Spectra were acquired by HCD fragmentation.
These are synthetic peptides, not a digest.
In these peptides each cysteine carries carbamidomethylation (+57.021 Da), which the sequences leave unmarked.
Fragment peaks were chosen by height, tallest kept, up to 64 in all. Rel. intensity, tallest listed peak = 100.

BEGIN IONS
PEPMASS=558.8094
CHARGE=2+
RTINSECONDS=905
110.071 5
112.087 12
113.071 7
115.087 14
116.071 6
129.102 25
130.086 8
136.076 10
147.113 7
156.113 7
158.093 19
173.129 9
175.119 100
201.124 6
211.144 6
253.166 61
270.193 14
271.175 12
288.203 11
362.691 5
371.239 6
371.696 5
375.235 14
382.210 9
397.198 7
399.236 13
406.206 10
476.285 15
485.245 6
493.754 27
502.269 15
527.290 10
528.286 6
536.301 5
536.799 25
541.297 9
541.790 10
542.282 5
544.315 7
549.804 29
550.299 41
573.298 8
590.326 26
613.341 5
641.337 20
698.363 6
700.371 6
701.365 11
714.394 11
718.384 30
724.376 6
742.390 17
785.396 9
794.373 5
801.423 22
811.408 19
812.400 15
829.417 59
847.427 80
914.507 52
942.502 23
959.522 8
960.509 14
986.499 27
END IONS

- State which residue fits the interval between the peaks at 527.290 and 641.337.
  Peak-to-peak difference 114.047; matches asparagine (N), residue mass 114.043.

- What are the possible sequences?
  {"LREQNTSLR": "99%"}

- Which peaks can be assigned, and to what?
  175.12 y1, 288.20 y2, 375.24 y3, 476.29 y4, 590.33 y5, 718.38 y6, 847.43 y7, 502.27 y8++, 270.19 b2, 399.24 b3, 527.29 b4, 641.34 b5, 742.39 b6, 371.70 b6++, 829.42 b7, 942.50 b8, 158.09 y1-NH3, 271.18 y2-NH3, 573.30 y5-NH3, 700.37 y6-H2O, 701.37 y6-NH3, 986.50 y8-NH3, 493.75 y8-NH3++, 253.17 b2-NH3, 382.21 b3-NH3, 724.38 b6-H2O, 362.69 b6-H2O++, 811.41 b7-H2O, 406.21 b7-H2O++, 371.24 a3, 613.34 a5, 714.39 a6, 801.42 a7, 914.51 a8, 549.80 parent-H2O++, 550.30 parent-NH3++, 173.13 internal SL-CO, 201.12 internal SL, 112.09 Imm-R-NH3